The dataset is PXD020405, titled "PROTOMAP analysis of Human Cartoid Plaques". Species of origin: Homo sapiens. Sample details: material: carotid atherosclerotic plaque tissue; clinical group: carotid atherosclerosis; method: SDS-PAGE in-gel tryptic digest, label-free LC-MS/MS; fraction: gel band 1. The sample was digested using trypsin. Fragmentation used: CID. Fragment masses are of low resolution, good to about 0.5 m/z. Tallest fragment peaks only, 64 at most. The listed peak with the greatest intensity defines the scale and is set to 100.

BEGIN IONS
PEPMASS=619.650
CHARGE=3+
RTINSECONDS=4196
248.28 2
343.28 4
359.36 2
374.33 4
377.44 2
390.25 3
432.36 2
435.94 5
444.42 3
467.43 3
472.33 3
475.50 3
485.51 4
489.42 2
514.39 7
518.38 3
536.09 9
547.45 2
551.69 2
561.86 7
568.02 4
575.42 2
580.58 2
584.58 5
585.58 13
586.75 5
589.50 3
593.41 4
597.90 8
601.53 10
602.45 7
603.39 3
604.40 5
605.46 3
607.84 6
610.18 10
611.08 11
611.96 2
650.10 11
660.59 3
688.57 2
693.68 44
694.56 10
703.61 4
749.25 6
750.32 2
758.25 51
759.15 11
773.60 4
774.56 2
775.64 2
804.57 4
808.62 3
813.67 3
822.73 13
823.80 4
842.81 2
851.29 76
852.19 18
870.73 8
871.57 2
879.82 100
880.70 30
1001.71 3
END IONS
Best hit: VGGEESEVTVGGLE(cam)PGRK
Estimated probability: 0.45
Could also be: VGGEESEVTVGGLEPGRK(cam) (0.05); something else (0.50)
Peak labels, assuming the first: 472.33: b5; 536.09: y10^2; 585.58: y11^2; 650.10: y12^2; 693.68: y13^2; 758.25: y14^2; 822.73: y15^2; 851.29: y16^2; 879.82: y17^2